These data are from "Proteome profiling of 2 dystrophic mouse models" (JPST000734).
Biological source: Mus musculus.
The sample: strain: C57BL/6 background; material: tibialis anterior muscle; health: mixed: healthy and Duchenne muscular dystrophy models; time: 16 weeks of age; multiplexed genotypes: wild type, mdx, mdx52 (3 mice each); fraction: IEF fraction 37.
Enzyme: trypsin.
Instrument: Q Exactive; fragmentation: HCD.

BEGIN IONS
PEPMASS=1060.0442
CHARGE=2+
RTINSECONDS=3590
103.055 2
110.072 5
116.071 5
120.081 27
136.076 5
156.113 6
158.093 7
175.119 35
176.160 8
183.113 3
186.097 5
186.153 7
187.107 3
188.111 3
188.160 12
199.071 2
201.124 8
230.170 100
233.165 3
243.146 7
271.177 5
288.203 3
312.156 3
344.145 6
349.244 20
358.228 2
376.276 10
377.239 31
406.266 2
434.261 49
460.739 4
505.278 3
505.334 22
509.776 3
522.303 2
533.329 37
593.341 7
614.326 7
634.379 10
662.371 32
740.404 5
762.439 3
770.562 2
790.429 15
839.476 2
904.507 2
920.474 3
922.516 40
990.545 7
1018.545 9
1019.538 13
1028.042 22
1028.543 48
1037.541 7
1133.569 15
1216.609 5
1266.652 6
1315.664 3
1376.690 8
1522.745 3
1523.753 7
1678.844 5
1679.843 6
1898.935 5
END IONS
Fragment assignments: nothing assigned
Top candidate: none found
Observed mass: 2118.074 Da